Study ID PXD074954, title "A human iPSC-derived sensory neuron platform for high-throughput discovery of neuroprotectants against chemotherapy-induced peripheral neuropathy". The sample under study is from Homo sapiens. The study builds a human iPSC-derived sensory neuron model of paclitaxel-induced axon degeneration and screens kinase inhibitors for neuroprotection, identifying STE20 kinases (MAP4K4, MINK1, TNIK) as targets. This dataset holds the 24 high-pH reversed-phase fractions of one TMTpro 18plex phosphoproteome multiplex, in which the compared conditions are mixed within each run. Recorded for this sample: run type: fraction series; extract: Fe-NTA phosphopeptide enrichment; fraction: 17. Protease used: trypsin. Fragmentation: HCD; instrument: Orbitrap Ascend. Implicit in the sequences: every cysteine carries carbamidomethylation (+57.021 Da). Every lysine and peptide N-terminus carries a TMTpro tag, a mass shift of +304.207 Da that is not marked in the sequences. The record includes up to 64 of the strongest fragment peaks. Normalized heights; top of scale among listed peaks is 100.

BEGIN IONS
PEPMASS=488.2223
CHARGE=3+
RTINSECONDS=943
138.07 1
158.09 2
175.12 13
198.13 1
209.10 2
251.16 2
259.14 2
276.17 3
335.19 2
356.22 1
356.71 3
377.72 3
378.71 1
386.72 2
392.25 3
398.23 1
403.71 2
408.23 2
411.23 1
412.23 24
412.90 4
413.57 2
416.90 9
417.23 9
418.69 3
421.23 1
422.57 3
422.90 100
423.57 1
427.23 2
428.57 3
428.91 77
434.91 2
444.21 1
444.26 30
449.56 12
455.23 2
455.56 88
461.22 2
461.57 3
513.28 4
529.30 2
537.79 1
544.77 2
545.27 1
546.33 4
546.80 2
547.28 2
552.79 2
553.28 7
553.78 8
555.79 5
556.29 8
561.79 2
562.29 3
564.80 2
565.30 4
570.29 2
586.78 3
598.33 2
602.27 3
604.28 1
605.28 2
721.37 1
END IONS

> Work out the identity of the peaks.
{"455.56": "p-H3PO4^3", "444.26": "y4", "175.12": "y1", "513.28": "y5-H3PO4", "377.72": "b4-H3PO4^2", "276.17": "y2", "392.25": "b1", "418.69": "y7-H3PO4^2", "158.09": "y1-NH3", "529.30": "b2", "427.23": "y4-NH3", "461.22": "b5-H3PO4^2", "598.33": "b3-H3PO4", "259.14": "y2-NH3", "335.19": "y6-H3PO4^2", "545.27": "b7-H3PO4^2"}

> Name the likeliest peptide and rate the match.
SHS[+79.9663]RS[+79.9663]PATR
Reliability: 98%
Alternatives: nothing close

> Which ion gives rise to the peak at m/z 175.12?
mz=175.12; ion=y1; description=the last residue (R), charge 1+